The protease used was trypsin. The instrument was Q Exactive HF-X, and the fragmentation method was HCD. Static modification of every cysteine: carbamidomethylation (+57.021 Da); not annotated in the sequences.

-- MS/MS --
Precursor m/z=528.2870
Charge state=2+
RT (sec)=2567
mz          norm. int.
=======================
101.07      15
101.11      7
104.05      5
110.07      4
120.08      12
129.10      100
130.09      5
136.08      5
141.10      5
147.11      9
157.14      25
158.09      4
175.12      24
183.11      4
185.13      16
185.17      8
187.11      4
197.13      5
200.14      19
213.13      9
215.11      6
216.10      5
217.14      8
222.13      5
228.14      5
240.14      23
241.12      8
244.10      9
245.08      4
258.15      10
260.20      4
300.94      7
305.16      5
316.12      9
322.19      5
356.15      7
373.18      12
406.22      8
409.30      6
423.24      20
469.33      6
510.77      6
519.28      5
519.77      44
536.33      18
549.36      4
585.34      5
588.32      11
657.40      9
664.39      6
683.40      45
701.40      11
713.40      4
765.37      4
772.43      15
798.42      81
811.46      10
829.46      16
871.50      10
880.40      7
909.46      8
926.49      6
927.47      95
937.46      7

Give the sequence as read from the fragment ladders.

Charge 2+ and m/z 528.2870 put the neutral mass of the precursor at 1054.559 Da.

We read the y series from the C-terminus, starting from water plus a proton (19.018):
y1 175.12: +156.10 = R
y2 322.19: +147.07 = F
y3 423.24: +101.05 = T
y4 536.33: +113.09 = L/I
y5 683.40: +147.07 = F
y6 798.42: +115.02 = D
y7 927.47: +129.05 = E
Last y ion to MH+: 128.10 = K

Reading the b ions from the N-terminus, with a proton (1.007) as the start:
b2 258.15: +257.14 = a mass that would fit E + K, or R + T
b3 373.18: +115.03 = D

For the matched peptide, KEDFITFR, the calculated mass is 1054.545 Da. The mass differences alone cannot distinguish L from I.

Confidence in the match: near certain
Explained peaks: [(101.11, "a1"), (120.08, "immonium F"), (158.09, "y1-NH3"), (175.12, "y1"), (240.14, "b2-H2O"), (241.12, "b2-NH3"), (245.08, "int. ED"), (258.15, "b2"), (305.16, "y2-NH3"), (322.19, "y2"), (356.15, "b3-NH3"), (373.18, "b3"), (423.24, "y3"), (519.28, "precursor-H2O^2+"), (519.77, "precursor-NH3^2+"), (536.33, "y4"), (683.40, "y5"), (798.42, "y6"), (909.46, "y7-H2O"), (927.47, "y7")]